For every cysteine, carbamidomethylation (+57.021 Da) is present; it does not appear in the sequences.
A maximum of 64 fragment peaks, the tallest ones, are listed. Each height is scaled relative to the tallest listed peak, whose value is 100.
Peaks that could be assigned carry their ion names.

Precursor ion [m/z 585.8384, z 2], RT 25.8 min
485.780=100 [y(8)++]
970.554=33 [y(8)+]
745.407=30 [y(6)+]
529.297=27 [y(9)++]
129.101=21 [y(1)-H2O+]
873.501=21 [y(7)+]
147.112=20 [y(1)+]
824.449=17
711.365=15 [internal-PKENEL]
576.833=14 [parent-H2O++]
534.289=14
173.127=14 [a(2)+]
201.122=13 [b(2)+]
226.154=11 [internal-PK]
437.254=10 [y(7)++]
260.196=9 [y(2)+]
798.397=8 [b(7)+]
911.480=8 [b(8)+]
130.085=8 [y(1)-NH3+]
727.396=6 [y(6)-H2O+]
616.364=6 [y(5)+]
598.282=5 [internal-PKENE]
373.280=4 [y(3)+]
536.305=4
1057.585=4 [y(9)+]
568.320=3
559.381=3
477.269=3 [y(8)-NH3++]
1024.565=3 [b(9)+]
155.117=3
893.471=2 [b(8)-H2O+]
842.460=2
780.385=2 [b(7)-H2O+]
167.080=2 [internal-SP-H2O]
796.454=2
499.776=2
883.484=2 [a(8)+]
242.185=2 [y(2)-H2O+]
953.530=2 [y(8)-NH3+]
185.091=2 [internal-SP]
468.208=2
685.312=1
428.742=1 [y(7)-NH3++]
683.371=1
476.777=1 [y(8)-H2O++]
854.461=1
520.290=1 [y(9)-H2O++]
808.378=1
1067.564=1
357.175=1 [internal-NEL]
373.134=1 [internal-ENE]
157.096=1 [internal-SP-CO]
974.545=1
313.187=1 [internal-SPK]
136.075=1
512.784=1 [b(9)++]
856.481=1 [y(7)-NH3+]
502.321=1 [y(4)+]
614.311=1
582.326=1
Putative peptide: LSPKENELLK (confidence 0.99)
Chemical formula: C52H91N13O17; Precursor error: -2.9 ppm; Bond coverage: 9 of 9; Protein match: Two component transcriptional regulator, winged helix family (Fjoh_3460, A5FEA3); Residues: 161-170; Organism: Flavobacterium johnsoniae; Residues whose order the peaks leave open: none

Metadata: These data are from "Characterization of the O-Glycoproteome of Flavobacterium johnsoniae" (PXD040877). Taxonomy: Flavobacterium johnsoniae UW101. Cleavage enzyme: trypsin. The measurements were made on Orbitrap Fusion Lumos.